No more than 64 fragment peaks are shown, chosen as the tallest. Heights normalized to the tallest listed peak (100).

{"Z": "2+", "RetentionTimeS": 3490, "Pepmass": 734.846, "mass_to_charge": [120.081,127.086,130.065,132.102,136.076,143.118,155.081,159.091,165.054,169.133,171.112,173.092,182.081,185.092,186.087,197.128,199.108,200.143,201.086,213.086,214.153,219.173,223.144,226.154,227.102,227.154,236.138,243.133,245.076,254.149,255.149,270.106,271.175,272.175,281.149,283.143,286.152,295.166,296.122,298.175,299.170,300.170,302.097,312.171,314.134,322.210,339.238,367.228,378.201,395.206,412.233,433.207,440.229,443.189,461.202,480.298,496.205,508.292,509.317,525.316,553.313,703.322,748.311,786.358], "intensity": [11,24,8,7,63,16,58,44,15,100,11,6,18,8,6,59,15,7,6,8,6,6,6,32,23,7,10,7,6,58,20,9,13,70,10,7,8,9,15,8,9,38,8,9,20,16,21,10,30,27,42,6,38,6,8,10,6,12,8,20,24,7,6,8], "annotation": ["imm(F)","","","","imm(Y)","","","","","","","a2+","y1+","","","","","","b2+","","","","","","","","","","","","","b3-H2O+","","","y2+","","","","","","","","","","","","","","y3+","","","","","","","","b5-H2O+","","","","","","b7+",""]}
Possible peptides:
#1 EASPESFLETPVY (prob. 0.75)
Precursor neutral mass: 1467.677 Da

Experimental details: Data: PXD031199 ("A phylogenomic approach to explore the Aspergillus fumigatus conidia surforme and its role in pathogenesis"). Cleaved with trypsin. The instrument in this experiment was Q Exactive HF.